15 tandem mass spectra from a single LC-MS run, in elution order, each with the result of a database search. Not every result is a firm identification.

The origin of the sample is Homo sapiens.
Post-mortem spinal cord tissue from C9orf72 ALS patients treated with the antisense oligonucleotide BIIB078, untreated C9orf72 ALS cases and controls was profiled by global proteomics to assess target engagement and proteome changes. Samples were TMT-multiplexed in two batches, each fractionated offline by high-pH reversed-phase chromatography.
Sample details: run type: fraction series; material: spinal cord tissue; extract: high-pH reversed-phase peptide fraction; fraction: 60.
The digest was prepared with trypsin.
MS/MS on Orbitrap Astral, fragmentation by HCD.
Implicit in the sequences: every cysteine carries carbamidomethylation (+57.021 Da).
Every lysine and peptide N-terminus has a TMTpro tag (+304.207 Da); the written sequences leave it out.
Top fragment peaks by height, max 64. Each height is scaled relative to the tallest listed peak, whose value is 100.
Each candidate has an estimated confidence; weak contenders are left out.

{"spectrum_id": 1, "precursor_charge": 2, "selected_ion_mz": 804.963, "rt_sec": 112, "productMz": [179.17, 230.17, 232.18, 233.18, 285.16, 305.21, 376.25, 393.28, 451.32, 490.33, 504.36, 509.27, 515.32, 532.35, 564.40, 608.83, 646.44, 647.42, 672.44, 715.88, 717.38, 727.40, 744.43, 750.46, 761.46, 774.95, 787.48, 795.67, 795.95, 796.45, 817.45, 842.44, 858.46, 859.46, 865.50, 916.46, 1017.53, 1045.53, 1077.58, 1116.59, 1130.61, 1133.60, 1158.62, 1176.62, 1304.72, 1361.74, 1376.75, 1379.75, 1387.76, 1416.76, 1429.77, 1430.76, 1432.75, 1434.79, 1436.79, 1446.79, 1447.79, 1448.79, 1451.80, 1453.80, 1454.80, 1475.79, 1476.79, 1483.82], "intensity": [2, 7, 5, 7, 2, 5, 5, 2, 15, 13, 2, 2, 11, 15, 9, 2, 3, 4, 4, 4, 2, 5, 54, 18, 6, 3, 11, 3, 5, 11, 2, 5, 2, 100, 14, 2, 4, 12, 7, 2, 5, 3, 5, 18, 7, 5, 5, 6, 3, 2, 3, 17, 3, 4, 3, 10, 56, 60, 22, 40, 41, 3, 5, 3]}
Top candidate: ARPDDGELK [0.99]
Backbone bonds with an ion: 7 of 8
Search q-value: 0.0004
Residues the ladder does not order: P3-D4
Explained peaks: {"y1": 451.32, "y2": 564.40, "y4": 750.46, "y5": 865.50, "y7": 1077.58, "b1": 376.25, "b2": 532.35, "b4": 744.43, "b5": 859.46, "b6": 916.46, "b7": 1045.53, "b8": 1158.62, "y8-NH3++": 608.83, "b2-NH3": 515.32, "b4-NH3": 727.40, "b5-NH3": 842.44, "a2": 504.36, "a7": 1017.53, "a8": 1130.61, "precursor-H2O++": 795.95, "precursor-NH3++": 796.45, "tag ion": 305.21}

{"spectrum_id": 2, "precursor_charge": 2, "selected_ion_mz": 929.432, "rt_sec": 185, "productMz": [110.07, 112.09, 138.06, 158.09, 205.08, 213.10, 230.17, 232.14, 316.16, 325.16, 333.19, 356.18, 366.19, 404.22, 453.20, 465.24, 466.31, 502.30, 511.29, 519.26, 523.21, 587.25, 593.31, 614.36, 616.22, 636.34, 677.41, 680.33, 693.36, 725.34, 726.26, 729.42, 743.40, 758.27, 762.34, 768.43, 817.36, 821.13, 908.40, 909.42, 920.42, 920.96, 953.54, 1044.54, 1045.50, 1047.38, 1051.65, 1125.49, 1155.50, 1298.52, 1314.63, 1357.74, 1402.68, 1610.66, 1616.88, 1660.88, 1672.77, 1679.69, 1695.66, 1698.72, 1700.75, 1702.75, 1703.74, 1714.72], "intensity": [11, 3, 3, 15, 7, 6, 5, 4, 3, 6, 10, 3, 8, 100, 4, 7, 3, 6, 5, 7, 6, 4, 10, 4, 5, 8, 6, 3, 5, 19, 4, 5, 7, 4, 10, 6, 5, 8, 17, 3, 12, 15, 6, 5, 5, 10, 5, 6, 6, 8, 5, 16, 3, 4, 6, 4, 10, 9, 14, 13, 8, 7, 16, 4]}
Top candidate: CQCPSGMTLDATGR [0.99]
Backbone bonds with an ion: 7 of 13
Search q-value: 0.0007
Residues the ladder does not order: C3-M7, T8-L9, G13-R14
Explained peaks: {"y2": 232.14, "y3": 333.19, "y4": 404.22, "y5": 519.26, "b1": 465.24, "b2": 593.31, "b7": 1125.49, "y1-NH3": 158.09, "y3-NH3": 316.16, "a3": 725.34, "precursor-H2O++": 920.42, "Imm-R-NH3": 112.09}

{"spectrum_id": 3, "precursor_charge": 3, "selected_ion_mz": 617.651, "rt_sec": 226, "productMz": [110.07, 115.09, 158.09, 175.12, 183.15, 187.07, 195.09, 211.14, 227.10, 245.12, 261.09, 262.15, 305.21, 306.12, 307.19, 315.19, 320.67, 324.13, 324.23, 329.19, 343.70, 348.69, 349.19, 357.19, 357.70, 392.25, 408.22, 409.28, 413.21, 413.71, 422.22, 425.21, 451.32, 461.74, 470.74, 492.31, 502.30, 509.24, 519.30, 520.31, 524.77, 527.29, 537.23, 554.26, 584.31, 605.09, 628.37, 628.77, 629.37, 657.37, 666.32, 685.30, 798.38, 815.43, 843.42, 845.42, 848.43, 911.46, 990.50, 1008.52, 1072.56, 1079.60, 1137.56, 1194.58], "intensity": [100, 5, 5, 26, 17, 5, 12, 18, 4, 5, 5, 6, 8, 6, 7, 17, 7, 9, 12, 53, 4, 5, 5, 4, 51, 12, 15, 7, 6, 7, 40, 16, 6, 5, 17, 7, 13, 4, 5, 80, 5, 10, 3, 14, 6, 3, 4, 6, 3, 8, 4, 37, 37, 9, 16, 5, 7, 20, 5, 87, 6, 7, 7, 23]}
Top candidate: SQHGEPLLMEYSR [0.99]
Backbone bonds with an ion: 12 of 12
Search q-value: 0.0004
Residues the ladder does not order: none
Explained peaks: {"y1": 175.12, "y2": 262.15, "y3": 425.21, "y4": 554.26, "y5": 685.30, "y6": 798.38, "y7": 911.46, "y8": 1008.52, "y9": 1137.56, "y10": 1194.58, "y11++": 666.32, "b1": 392.25, "b2": 520.31, "b3": 657.37, "b3++": 329.19, "b4++": 357.70, "b5": 843.42, "b5++": 422.22, "b6++": 470.74, "b7++": 527.29, "y1-NH3": 158.09, "y2-NH3": 245.12, "y4-NH3": 537.23, "y8-H2O": 990.50, "b2-H2O": 502.30, "b3-NH3++": 320.67, "b4-H2O++": 348.69, "b4-NH3++": 349.19, "b5-H2O++": 413.21, "b5-NH3++": 413.71, "b6-H2O++": 461.74, "a2": 492.31, "a3": 629.37, "a5": 815.43, "internal-PL-CO": 183.15, "internal-GE": 187.07, "internal-HG": 195.09, "internal-PL": 211.14, "internal-EP": 227.10, "internal-ME": 261.09, "internal-HGE-H2O": 306.12, "internal-HGE": 324.13, "internal-PLL": 324.23, "internal-PLLME": 584.31, "Imm-H": 110.07, "tag ion": 305.21}

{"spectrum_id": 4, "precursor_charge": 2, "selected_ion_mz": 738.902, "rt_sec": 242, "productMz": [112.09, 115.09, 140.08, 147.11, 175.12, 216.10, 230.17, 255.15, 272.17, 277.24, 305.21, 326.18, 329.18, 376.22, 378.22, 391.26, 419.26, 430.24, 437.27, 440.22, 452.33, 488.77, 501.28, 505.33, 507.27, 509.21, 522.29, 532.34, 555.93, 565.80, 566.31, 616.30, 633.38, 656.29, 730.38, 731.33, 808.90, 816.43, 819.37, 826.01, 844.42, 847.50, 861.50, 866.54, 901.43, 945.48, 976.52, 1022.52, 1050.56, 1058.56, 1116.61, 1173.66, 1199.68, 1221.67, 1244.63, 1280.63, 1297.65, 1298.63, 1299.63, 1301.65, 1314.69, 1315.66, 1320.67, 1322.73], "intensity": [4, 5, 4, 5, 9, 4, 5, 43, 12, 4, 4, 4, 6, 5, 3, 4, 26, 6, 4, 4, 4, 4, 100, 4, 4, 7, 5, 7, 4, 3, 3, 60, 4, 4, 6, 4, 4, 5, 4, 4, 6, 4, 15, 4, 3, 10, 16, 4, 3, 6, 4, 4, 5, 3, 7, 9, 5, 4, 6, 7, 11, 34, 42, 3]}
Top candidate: NITLDDASAPR [0.99]
Backbone bonds with an ion: 9 of 10
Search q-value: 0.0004
Residues the ladder does not order: S8-A9
Explained peaks: {"y1": 175.12, "y2": 272.17, "y4": 430.24, "y5": 501.28, "y6": 616.30, "y7": 731.33, "y8": 844.42, "y9": 945.48, "y10": 1058.56, "b1": 419.26, "b2": 532.34, "b3": 633.38, "b5": 861.50, "b6": 976.52, "y2-NH3": 255.15, "y3-NH3": 326.18, "a1": 391.26, "precursor-NH3++": 730.38, "Imm-R-NH3": 112.09, "tag ion": 305.21}

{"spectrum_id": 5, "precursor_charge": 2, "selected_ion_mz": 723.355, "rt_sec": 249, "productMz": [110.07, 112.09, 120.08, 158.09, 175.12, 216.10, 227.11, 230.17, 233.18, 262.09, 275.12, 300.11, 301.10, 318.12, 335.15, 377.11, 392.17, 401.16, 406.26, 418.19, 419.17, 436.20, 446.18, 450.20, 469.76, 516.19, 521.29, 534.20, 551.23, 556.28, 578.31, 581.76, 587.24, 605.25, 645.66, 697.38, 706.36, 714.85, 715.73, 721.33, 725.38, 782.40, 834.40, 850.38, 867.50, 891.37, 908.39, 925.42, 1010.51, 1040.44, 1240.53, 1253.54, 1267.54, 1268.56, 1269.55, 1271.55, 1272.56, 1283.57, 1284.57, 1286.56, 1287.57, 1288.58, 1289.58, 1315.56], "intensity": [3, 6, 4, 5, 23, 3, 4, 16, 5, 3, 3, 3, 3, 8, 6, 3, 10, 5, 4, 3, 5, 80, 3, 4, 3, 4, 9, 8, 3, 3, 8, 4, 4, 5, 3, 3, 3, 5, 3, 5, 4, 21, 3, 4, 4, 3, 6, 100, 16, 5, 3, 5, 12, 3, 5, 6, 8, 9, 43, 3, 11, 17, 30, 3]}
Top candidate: TDGFGIDTCR [0.99]
Backbone bonds with an ion: 9 of 9
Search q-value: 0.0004
Residues the ladder does not order: none
Explained peaks: {"y1": 175.12, "y2": 335.15, "y3": 436.20, "y4": 551.23, "y6": 721.33, "y8": 925.42, "y9": 1040.44, "b1": 406.26, "b2": 521.29, "b3": 578.31, "b4": 725.38, "b5": 782.40, "b7": 1010.51, "y1-NH3": 158.09, "y2-NH3": 318.12, "y3-H2O": 418.19, "y3-NH3": 419.17, "y4-NH3": 534.20, "y7-H2O": 850.38, "y8-NH3": 908.39, "a4": 697.38, "precursor-NH3++": 714.85, "internal-TC": 262.09, "internal-DTC": 377.11, "Imm-R-NH3": 112.09, "Imm-F": 120.08}

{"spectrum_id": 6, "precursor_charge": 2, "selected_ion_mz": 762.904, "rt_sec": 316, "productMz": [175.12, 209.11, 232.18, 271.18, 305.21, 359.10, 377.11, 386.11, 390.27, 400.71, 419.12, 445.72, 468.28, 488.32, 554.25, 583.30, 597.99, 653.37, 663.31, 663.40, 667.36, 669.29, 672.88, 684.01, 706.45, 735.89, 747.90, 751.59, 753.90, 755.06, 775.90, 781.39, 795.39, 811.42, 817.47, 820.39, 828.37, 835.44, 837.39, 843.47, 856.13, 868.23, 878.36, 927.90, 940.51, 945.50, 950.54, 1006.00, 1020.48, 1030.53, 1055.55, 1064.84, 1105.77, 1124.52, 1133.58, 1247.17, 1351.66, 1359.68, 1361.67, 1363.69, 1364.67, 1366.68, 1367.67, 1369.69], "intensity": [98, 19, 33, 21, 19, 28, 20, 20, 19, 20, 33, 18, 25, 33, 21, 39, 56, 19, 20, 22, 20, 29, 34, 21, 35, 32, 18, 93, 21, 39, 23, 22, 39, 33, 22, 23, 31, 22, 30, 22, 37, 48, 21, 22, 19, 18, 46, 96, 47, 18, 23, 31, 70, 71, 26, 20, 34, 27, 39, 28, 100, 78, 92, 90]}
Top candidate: SLNECESLLR [0.90]
Backbone bonds with an ion: 5 of 9
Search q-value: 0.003
Residues the ladder does not order: N3-E6
Explained peaks: {"y1": 175.12, "y4": 488.32, "y8": 1020.48, "y9": 1133.58, "b7": 1124.52, "y2-NH3": 271.18, "precursor-H2O++": 753.90, "tag ion": 305.21}

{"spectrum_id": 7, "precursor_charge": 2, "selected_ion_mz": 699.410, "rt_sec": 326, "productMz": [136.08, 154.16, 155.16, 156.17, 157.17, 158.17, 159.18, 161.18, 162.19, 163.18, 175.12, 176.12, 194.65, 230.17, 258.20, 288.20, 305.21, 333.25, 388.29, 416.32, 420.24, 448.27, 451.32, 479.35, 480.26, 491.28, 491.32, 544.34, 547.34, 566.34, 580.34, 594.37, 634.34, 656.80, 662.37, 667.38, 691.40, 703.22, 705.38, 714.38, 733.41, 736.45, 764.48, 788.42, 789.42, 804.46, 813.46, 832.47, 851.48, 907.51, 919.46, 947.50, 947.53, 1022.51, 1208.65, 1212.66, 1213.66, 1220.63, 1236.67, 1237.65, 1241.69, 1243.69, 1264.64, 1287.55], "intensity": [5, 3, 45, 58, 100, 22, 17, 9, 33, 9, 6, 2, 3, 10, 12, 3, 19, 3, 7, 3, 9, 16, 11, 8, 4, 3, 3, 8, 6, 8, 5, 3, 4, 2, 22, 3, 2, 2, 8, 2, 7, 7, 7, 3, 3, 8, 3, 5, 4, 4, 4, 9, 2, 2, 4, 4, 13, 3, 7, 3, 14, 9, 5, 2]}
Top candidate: DAELVDK [0.90]
Backbone bonds with an ion: 5 of 6
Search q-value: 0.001
Residues the ladder does not order: E3-L4
Explained peaks: {"y1": 451.32, "y2": 566.34, "b1": 420.24, "b2": 491.28, "b4": 733.41, "b5": 832.47, "b6": 947.50, "tag ion": 305.21}

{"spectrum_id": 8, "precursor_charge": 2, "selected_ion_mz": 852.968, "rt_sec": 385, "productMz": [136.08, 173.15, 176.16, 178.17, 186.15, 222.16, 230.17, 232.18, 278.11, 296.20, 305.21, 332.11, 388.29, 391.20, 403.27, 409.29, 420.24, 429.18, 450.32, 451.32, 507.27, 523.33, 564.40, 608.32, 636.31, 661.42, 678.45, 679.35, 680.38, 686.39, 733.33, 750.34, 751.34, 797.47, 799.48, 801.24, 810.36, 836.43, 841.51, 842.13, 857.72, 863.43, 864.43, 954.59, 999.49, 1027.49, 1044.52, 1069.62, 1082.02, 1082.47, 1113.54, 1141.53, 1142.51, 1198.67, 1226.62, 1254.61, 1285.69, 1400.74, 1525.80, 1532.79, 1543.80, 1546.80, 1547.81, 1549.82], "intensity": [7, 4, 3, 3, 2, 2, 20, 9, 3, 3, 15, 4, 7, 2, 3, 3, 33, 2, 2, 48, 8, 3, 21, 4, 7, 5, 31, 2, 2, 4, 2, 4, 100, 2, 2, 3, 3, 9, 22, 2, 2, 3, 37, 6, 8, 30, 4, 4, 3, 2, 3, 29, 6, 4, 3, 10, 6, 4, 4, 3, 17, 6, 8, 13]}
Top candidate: DSEDIYNLK [0.99]
Backbone bonds with an ion: 8 of 8
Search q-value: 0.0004
Residues the ladder does not order: none
Explained peaks: {"y1": 451.32, "y2": 564.40, "y3": 678.45, "y4": 841.51, "y5": 954.59, "y6": 1069.62, "y7": 1198.67, "y8": 1285.69, "b1": 420.24, "b2": 507.27, "b3": 636.31, "b4": 751.34, "b5": 864.43, "b6": 1027.49, "b7": 1141.53, "b8": 1254.61, "y3-NH3": 661.42, "b4-H2O": 733.33, "a3": 608.32, "a5": 836.43, "a6": 999.49, "a7": 1113.54, "a8": 1226.62, "internal-YN": 278.11, "internal-SED": 332.11, "internal-IYN": 391.20, "Imm-Y": 136.08, "tag ion": 305.21}

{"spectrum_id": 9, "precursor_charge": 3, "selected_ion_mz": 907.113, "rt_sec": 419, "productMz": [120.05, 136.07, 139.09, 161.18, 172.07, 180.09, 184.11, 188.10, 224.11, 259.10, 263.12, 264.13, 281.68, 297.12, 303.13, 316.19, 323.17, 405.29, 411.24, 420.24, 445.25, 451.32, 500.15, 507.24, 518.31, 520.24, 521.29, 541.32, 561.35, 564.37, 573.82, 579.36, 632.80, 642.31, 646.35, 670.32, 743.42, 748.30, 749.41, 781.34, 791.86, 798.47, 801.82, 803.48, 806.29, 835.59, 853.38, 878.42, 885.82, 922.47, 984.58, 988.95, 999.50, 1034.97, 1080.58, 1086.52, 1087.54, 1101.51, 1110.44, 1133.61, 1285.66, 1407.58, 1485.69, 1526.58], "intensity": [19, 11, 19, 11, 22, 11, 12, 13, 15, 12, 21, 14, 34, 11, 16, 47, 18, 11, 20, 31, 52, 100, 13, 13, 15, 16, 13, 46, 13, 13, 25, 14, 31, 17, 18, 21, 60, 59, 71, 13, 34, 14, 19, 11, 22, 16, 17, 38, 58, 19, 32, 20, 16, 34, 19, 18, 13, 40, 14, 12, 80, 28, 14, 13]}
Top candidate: DTLDYSSNTM(ox)ESALQYEK [0.90]
Backbone bonds with an ion: 8 of 17
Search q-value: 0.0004
Residues the ladder does not order: L3-D4, Y5-S6, N8-A13, L14-Q15, Y16-E17
Explained peaks: {"y1": 451.32, "y3": 743.42, "y5": 984.58, "b1": 420.24, "b2": 521.29, "b4": 749.41, "b6": 999.50, "b7": 1086.52, "y2-H2O++": 281.68, "y15-NH3++": 1034.97, "Imm-Y": 136.07}

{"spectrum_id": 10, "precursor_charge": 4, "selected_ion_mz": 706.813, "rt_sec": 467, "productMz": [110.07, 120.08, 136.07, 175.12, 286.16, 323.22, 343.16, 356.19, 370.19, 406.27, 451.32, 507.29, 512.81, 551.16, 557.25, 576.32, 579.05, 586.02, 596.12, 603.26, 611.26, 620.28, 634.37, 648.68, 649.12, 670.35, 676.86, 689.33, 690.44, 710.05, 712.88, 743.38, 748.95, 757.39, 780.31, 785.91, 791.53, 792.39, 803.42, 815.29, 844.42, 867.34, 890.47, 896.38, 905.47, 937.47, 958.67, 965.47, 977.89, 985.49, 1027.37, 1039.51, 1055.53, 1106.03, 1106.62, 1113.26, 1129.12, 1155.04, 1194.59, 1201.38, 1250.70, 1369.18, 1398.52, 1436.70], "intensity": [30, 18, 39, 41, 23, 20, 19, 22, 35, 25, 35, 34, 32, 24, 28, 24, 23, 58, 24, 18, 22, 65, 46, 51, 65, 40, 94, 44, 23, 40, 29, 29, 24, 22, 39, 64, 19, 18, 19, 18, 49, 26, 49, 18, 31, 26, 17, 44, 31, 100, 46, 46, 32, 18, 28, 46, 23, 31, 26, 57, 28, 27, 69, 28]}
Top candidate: AMYSIDINDVQDQCSCCSPTR [0.99]
Backbone bonds with an ion: 11 of 20
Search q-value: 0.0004
Residues the ladder does not order: A1-M2, I7-V10, Q11-Q13, C17-T20
Explained peaks: {"y1": 175.12, "y5": 620.28, "y6": 780.31, "y7": 867.34, "y8": 1027.37, "y11": 1398.52, "y16++": 977.89, "b2": 507.29, "b3": 670.35, "b4": 757.39, "b6": 985.49, "y3-NH3": 356.19, "y5-NH3": 603.26, "internal-DIN": 343.16, "Imm-Y": 136.07}

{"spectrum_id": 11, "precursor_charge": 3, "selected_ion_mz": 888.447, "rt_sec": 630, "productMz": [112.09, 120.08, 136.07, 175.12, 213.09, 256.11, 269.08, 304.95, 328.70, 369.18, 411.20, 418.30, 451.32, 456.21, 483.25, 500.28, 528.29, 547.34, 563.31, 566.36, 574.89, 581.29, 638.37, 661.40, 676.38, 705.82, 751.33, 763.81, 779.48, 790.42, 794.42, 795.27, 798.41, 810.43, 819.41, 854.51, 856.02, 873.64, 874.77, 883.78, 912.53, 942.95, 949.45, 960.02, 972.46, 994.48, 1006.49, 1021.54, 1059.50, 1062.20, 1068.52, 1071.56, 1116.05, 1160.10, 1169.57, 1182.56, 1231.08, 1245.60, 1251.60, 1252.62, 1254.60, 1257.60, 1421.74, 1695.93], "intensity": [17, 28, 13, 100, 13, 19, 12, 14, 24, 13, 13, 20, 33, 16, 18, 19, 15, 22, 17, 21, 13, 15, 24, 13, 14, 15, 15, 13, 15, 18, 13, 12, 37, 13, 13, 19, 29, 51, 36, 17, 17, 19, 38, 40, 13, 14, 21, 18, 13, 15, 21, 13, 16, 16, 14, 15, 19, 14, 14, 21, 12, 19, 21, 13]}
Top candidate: LEENYDNFYTVVTDRPLDR [0.99]
Backbone bonds with an ion: 9 of 18
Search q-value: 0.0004
Residues the ladder does not order: Y5-D6, F8-D14, P16-D18
Explained peaks: {"y1": 175.12, "y4": 500.28, "y5++": 328.70, "y13++": 798.41, "y16++": 994.48, "b1": 418.30, "b2": 547.34, "b3": 676.38, "b4": 790.42, "b6": 1068.52, "b7": 1182.56, "y4-NH3": 483.25, "y5-H2O": 638.37, "Imm-R-NH3": 112.09, "Imm-F": 120.08, "Imm-Y": 136.07}

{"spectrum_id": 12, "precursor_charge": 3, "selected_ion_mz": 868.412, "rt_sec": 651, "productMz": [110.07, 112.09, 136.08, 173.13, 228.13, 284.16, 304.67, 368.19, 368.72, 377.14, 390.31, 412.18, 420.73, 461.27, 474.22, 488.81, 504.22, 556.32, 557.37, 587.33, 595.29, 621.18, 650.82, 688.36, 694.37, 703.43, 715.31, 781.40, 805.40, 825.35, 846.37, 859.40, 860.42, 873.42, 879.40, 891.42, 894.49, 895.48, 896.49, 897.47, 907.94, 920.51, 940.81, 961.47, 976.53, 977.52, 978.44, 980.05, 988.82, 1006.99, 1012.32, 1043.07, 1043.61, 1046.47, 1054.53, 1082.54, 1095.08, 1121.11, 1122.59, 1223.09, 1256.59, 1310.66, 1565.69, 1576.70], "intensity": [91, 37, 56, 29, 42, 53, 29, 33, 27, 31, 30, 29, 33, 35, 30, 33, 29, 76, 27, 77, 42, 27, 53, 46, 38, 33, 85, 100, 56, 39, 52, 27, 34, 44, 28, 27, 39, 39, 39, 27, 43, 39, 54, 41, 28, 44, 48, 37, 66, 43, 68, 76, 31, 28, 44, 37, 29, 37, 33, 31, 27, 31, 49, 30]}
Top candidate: SQSSSLLDMGNMSASDLDVADR [0.90]
Backbone bonds with an ion: 7 of 21
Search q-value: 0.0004
Residues the ladder does not order: S1-S4, L7-D8, M9-G10, N11-S13, A14-D16, L17-R22
Explained peaks: {"y6": 688.36, "y9": 961.47, "b4": 694.37, "b5": 781.40, "b6": 894.49, "b8": 1122.59, "b10": 1310.66, "y16-H2O++": 846.37, "Imm-R-NH3": 112.09}

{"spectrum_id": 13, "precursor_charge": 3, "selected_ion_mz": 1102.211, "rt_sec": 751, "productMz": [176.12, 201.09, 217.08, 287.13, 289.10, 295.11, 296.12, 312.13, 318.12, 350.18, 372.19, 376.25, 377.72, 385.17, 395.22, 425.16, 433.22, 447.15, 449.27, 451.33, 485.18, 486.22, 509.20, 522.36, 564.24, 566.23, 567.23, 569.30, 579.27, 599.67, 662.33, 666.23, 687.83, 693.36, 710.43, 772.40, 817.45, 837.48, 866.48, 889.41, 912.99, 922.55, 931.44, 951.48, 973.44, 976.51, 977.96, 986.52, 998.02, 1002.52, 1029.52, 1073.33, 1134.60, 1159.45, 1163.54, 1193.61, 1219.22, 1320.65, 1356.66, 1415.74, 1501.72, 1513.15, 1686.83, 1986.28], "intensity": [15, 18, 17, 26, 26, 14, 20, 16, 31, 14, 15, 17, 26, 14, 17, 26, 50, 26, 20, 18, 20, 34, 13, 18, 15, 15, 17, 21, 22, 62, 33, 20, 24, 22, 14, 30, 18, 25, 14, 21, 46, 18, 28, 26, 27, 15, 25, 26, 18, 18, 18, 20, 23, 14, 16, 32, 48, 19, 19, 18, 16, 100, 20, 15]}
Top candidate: AVDFQEAQSYADDNSLLFM(ox)ETSAK [0.90]
Backbone bonds with an ion: 6 of 23
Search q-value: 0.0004
Residues the ladder does not order: V2-Q8, S9-F18, M19-E20, T21-S22
Explained peaks: {"y1": 451.33, "y2": 522.36, "y4": 710.43, "y6": 986.52, "b1": 376.25, "b8": 1193.61, "y11-NH3++": 772.40, "b6-H2O": 976.51}

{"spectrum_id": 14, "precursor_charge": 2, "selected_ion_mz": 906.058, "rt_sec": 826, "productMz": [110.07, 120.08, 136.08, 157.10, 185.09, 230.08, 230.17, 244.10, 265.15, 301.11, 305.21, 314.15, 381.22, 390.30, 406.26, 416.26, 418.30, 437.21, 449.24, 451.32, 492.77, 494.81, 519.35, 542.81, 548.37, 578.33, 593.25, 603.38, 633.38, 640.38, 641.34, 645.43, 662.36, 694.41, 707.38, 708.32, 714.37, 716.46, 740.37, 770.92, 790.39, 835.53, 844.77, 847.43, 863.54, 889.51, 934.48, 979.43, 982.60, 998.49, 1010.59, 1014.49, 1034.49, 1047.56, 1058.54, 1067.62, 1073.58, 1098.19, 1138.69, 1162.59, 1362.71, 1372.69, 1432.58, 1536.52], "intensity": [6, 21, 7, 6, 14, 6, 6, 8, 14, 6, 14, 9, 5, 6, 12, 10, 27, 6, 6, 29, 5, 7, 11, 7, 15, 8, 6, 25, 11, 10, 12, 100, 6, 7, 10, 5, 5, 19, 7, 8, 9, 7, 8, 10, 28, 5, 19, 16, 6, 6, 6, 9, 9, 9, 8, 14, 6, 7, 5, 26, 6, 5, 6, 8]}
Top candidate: IGQLFFGVPPK [0.99]
Backbone bonds with an ion: 9 of 10
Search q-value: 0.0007
Residues the ladder does not order: G2-Q3
Explained peaks: {"y1": 451.32, "y2": 548.37, "y3": 645.43, "b1": 418.30, "b3": 603.38, "b4": 716.46, "b5": 863.54, "b6": 1010.59, "b7": 1067.62, "a1": 390.30, "a5": 835.53, "a6": 982.60, "Imm-F": 120.08, "tag ion": 305.21}

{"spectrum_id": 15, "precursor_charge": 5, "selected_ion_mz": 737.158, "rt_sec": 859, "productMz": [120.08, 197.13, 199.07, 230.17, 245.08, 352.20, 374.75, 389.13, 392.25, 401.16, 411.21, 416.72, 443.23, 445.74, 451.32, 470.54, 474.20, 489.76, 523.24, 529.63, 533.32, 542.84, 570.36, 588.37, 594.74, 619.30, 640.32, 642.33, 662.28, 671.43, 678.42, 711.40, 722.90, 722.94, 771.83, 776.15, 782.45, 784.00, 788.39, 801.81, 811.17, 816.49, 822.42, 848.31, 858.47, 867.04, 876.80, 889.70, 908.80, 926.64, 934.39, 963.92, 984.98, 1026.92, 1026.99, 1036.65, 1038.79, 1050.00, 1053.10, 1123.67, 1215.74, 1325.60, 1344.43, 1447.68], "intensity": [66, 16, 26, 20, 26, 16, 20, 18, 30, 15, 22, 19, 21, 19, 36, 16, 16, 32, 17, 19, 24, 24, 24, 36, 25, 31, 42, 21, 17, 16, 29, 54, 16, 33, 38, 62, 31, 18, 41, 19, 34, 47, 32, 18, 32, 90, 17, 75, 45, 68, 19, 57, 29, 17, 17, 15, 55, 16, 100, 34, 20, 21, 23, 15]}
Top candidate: SPVDESGDEVQYGDVPVENGMAPFFEMK [0.60]; alternatively something else [0.40]
Explained peaks: {"y1": 451.32, "y3": 711.40, "y4": 858.47, "b1": 392.25, "b3": 588.37, "b11": 1447.68, "b3-H2O": 570.36, "Imm-F": 120.08}